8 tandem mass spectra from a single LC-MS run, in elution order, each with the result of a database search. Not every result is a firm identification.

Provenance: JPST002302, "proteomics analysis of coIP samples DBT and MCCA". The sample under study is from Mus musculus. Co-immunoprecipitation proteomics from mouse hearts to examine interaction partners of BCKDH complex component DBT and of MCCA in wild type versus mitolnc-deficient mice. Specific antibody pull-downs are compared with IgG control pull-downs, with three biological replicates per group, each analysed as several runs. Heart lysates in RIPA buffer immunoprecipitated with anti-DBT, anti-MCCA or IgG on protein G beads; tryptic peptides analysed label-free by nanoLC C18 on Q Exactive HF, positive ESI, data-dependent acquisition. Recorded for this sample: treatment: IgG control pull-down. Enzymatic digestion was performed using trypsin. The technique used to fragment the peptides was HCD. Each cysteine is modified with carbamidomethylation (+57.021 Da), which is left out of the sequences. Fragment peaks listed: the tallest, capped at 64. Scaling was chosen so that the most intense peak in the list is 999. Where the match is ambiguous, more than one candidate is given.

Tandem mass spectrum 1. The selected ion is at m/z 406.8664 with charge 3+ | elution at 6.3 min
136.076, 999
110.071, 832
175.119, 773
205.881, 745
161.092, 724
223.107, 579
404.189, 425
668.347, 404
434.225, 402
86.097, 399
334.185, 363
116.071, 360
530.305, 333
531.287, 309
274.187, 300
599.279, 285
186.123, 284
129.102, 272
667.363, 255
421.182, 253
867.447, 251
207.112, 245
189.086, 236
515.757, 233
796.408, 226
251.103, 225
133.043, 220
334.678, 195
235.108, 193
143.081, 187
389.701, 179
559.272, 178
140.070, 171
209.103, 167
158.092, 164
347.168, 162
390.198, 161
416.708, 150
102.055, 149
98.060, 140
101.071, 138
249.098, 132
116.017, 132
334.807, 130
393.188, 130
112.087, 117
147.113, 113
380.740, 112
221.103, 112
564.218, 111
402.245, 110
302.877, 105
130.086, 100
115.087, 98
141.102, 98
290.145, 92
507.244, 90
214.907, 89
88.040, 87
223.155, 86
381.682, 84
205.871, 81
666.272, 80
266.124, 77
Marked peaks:
| m/z | ion |
|---|---|
| 175.119 | y_1 |
| 274.187 | y_2 |
| 402.245 | y_3 |
| 531.287 | y_4 |
| 668.347 | y_5 |
| 334.678 | y_5 2+ |
| 796.408 | y_6 |
| 867.447 | y_7 |
| 434.225 | y_7 2+ |
| 515.757 | y_8 2+ |
| 559.272 | y_9 2+ |
| 189.086 | b_2 |
| 158.092 | y_1-NH3 |
| 507.244 | y_8-NH3 2+ |
| 161.092 | a_2 |
| 207.112 | int YA-CO |
| 223.107 | int SY-CO |
| 235.108 | int YA |
| 251.103 | int SY |
| 266.124 | int QH |
| 101.071 | immonium Q |
| 110.071 | immonium H |
| 112.087 | immonium R-NH3 |
| 136.076 | immonium Y |
Possible sequences:
1) TSYAQHQ(+0.98)QVR: 50%
2) TSYAQ(+0.98)HQQVR: 45%
The doubt is over which residue is modified.

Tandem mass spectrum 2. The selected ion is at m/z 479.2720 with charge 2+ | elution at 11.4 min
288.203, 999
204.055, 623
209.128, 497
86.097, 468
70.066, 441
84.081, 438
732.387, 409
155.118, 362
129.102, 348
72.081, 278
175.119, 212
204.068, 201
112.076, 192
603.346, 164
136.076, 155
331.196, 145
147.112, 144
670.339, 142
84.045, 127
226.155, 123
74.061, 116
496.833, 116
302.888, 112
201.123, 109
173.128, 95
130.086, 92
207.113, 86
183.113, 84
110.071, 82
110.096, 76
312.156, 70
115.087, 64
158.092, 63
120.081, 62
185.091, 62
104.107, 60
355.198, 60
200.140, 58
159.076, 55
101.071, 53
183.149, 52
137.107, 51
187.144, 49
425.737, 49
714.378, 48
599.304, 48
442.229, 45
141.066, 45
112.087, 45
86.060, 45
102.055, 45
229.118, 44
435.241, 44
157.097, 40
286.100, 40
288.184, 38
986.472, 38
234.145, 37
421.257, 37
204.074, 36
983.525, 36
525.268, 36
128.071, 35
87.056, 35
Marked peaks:
| m/z | ion |
|---|---|
| 175.119 | y_1 |
| 288.203 | y_2 |
| 603.346 | y_5 |
| 732.387 | y_6 |
| 226.155 | b_2 |
| 355.198 | b_3 |
| 442.229 | b_4 |
| 670.339 | b_6 |
| 158.092 | y_1-NH3 |
| 714.378 | y_6-H2O |
| 209.128 | b_2-NH3 |
| 70.066 | a_1 |
| 173.128 | int SL-CO |
| 183.113 | int SL-H2O |
| 201.123 | int SL |
| 229.118 | int LD |
| 84.045 | immonium E-H2O |
| 84.081 | immonium K-NH3 |
| 86.097 | immonium L/I |
| 102.055 | immonium E |
| 112.087 | immonium R-NH3 |
Possible sequences:
1) (+26.02)-AKESLDLR: 75%

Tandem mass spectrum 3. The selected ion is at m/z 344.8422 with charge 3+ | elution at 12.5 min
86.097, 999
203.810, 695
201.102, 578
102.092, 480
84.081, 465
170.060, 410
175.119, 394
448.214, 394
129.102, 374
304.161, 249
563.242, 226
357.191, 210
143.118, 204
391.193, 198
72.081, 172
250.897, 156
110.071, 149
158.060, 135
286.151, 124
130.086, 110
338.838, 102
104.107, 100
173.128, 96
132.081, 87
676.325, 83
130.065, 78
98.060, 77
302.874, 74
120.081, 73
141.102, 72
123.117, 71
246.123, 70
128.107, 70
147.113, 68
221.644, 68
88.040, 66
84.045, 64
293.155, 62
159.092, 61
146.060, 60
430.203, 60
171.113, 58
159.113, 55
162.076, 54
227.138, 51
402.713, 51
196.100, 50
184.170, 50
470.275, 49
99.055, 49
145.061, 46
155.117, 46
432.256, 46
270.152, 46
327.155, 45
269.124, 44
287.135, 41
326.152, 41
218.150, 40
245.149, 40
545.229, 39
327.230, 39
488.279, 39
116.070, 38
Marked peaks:
| m/z | ion |
|---|---|
| 175.119 | y_1 |
| 304.161 | y_2 |
| 391.193 | y_3 |
| 196.100 | y_3 2+ |
| 448.214 | y_4 |
| 563.242 | y_5 |
| 676.325 | y_6 |
| 402.713 | y_7 2+ |
| 357.191 | b_2 |
| 470.275 | b_3 |
| 293.155 | b_4 2+ |
| 286.151 | y_2-H2O |
| 287.135 | y_2-NH3 |
| 430.203 | y_4-H2O |
| 545.229 | y_5-H2O |
| 201.102 | a_1 |
| 338.838 | parent-H2O 3+ |
| 145.061 | int GS |
| 84.045 | immonium E-H2O |
| 84.081 | immonium K-NH3 |
| 86.097 | immonium L/I |
| 88.040 | immonium D |
| 159.092 | immonium W |
Possible sequences:
1) (+42.01)-WKIDGSER: 90%
Mods: acetylation on the N-terminus
Order not shown by the fragments: none

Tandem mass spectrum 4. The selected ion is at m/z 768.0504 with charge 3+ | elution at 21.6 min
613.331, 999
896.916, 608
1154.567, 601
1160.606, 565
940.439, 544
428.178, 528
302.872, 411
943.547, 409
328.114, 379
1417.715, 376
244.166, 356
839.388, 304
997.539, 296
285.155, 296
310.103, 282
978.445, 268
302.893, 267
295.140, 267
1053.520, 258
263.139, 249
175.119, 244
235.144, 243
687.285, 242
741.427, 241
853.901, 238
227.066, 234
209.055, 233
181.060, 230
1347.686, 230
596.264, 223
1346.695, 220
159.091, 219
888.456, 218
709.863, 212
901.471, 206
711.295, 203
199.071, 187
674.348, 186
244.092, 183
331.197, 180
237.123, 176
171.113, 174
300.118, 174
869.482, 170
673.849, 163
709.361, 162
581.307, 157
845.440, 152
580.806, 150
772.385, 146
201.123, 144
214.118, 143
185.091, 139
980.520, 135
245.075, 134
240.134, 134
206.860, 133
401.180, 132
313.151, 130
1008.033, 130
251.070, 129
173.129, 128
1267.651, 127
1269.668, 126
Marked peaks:
| m/z | ion |
|---|---|
| 244.166 | y_2 |
| 331.197 | y_3 |
| 613.331 | y_6 |
| 741.427 | y_7 |
| 869.482 | y_8 |
| 997.539 | y_9 |
| 1160.606 | y_10 |
| 580.806 | y_10 2+ |
| 1346.695 | y_11 |
| 673.849 | y_11 2+ |
| 1417.715 | y_12 |
| 709.361 | y_12 2+ |
| 888.456 | y_16 2+ |
| 185.091 | b_2 |
| 313.151 | b_3 |
| 428.178 | b_4 |
| 980.520 | y_9-NH3 |
| 295.140 | b_3-H2O |
| 596.264 | b_6-H2O |
| 285.155 | a_3 |
| 159.091 | immonium W |
| 581.307 | y_10 2+ M+1 |
| 674.348 | y_11 2+ M+1 |
| 709.863 | y_12 2+ M+1 |
Possible sequences:
1) (+26.02)-ASQDVSTAVAWYQQKPGQSPK: 85%
Mods: an acetaldehyde adduct on the N-terminus
Protein match: Immunoglobulin kappa chain variable 6-25 (Igkv6-25, A0A140T8N7)
Order not shown by the fragments: A1-S2, S6-V9, P16-Q18, P20-K21

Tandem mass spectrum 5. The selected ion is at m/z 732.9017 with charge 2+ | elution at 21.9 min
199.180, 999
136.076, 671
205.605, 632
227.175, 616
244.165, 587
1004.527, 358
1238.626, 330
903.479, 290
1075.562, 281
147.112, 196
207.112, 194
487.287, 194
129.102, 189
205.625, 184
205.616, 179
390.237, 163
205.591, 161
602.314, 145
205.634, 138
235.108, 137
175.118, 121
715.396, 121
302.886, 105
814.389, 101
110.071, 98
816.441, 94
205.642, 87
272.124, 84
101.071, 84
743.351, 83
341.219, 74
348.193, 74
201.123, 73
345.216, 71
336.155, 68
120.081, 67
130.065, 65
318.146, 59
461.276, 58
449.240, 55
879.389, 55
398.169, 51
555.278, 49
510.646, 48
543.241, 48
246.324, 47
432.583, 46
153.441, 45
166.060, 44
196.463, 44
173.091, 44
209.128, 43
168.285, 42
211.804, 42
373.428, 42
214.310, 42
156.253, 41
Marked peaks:
| m/z | ion |
|---|---|
| 147.112 | y_1 |
| 244.165 | y_2 |
| 487.287 | y_5 |
| 602.314 | y_6 |
| 715.396 | y_7 |
| 816.441 | y_8 |
| 903.479 | y_9 |
| 1004.527 | y_10 |
| 1075.562 | y_11 |
| 1238.626 | y_12 |
| 227.175 | b_2 |
| 390.237 | b_3 |
| 461.276 | b_4 |
| 129.102 | y_1-H2O |
| 199.180 | a_2 |
| 173.091 | int AT |
| 207.112 | int YA-CO |
| 235.108 | int YA |
| 318.146 | int YAT-H2O |
| 336.155 | int YAT |
| 348.193 | int IYA |
| 449.240 | int IYAT |
| 136.076 | immonium Y |
Possible sequences:
1) LIYATSTLDSGVPK: 75%

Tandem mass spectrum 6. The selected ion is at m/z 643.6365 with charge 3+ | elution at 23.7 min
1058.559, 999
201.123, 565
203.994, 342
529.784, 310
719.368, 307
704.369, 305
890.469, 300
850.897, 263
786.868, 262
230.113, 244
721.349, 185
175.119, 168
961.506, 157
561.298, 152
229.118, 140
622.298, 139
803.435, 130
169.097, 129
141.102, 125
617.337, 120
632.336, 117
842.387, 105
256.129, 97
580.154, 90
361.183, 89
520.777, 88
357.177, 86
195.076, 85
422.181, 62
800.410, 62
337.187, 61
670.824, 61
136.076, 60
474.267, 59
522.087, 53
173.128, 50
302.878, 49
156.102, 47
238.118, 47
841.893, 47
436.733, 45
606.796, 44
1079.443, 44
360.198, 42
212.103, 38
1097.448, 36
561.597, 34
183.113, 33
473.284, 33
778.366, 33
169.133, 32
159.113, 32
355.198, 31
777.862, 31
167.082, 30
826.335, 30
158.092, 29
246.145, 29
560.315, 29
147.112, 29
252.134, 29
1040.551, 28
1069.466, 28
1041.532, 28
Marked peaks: no ion series assigned
Possible sequences: not identified

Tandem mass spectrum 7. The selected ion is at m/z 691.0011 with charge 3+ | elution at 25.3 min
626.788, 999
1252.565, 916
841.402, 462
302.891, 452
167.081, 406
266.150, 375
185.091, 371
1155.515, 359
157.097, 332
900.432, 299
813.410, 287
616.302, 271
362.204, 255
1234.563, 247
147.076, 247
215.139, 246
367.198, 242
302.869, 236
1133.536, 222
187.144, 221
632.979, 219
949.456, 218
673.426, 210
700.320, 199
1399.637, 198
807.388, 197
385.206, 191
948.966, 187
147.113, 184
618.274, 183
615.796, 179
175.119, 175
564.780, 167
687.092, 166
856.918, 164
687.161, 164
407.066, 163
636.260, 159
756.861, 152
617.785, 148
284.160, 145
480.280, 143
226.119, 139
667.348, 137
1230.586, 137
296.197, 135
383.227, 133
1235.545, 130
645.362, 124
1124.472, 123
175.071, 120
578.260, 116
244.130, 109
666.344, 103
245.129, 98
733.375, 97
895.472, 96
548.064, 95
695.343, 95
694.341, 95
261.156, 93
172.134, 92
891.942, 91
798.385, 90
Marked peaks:
| m/z | ion |
|---|---|
| 147.113 | y_1 |
| 261.156 | y_2 |
| 362.204 | y_3 |
| 733.375 | y_6 |
| 1155.515 | y_10 |
| 578.260 | y_10 2+ |
| 1252.565 | y_11 |
| 626.788 | y_11 2+ |
| 1399.637 | y_12 |
| 700.320 | y_12 2+ |
| 756.861 | y_13 2+ |
| 807.388 | y_14 2+ |
| 856.918 | y_15 2+ |
| 900.432 | y_16 2+ |
| 948.966 | y_17 2+ |
| 632.979 | y_17 3+ |
| 175.071 | b_2 |
| 1234.563 | y_11-H2O |
| 1235.545 | y_11-NH3 |
| 617.785 | y_11-H2O 2+ |
| 618.274 | y_11-NH3 2+ |
| 798.385 | y_14-H2O 2+ |
| 147.076 | a_2 |
| 244.130 | a_3 |
| 157.097 | int SP-CO |
| 167.081 | int SP-H2O |
| 185.091 | int SP |
| 187.144 | int TL-CO |
| 215.139 | int TL |
| 245.129 | int FP |
| 266.150 | int PSV-H2O |
| 284.160 | int PSV |
| 385.206 | int PSVT |
| 645.362 | int PSVTLF |
Possible sequences:
1) SSPSVTLFPPSSEELETNK + a sodium ion in place of a proton (+21.982 Da) (site open): 90%

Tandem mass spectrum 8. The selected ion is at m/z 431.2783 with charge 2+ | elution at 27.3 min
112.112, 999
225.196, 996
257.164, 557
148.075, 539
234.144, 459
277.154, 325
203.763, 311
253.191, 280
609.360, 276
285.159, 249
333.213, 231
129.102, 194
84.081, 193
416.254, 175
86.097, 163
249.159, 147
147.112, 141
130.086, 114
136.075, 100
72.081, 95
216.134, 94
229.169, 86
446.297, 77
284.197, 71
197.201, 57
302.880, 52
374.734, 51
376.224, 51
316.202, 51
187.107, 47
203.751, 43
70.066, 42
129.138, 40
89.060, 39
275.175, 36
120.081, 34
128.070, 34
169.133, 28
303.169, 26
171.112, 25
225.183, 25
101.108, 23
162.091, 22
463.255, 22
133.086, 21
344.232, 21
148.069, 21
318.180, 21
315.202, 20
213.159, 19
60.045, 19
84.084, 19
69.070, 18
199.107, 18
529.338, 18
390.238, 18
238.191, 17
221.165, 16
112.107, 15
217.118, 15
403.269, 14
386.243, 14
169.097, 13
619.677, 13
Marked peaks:
| m/z | ion |
|---|---|
| 147.112 | y_1 |
| 234.144 | y_2 |
| 333.213 | y_3 |
| 446.297 | y_4 |
| 609.360 | y_5 |
| 253.191 | b_2 |
| 416.254 | b_3 |
| 529.338 | b_4 |
| 129.102 | y_1-H2O |
| 130.086 | y_1-NH3 |
| 216.134 | y_2-H2O |
| 217.118 | y_2-NH3 |
| 315.202 | y_3-H2O |
| 112.112 | a_1 |
| 225.196 | a_2 |
| 169.097 | int VS-H2O |
| 187.107 | int VS |
| 213.159 | int LV |
| 249.159 | int IY-CO |
| 277.154 | int IY |
| 376.224 | int YLV |
| 390.238 | int IYL |
| 463.255 | int YLVS |
| 60.045 | immonium S |
| 72.081 | immonium V |
| 84.081 | immonium K-NH3 |
| 86.097 | immonium L/I |
| 101.108 | immonium K |
| 136.075 | immonium Y |
Possible sequences:
1) (+26.02)-LIYLVSK: 90%
Mods: an acetaldehyde adduct on the N-terminus
Order not shown by the fragments: L1-I2